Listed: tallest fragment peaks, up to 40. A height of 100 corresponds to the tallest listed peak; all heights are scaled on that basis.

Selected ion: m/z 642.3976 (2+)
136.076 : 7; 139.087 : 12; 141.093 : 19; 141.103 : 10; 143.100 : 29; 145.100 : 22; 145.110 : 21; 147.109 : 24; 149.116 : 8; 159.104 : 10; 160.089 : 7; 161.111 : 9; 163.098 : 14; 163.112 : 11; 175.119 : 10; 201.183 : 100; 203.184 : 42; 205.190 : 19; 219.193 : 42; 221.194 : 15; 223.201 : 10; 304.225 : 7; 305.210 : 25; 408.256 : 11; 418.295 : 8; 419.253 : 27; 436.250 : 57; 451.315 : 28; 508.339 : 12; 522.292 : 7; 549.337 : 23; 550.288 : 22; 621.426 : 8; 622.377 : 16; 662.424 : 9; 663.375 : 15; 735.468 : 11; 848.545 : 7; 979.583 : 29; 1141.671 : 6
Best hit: (+304.21)-MLGGLGK(+304.21) (confidence 98%)
Modified residues: an iTRAQ 8-plex tag on the N-terminus and an iTRAQ 8-plex tag on K7; Molecular formula: C43[13C]14H102N14[15N]2O14S; Cleavages seen: 5 of 6; Source protein: Protein FAM25A (FAM25A, B3EWG3); Taxon: Homo sapiens; Observed mass: 1282.781 Da; Stretches of unproven order: none
Interpreted peaks: intact tag = 305.21 | a1 = 408.26 | b1 = 436.25 | y1 = 451.32 | y2 = 508.34 | b2 = 549.34 | y3 = 621.43 | b4 = 663.38 | y5 = 735.47 | y6 = 848.55

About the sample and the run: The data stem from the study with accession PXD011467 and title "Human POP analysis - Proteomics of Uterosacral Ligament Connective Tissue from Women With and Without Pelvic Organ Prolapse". The sample comes from Homo sapiens. Recorded for this sample: material: uterosacral ligament connective tissue. The protein sample was treated with trypsin for digestion. The peptides were measured on Q Exactive.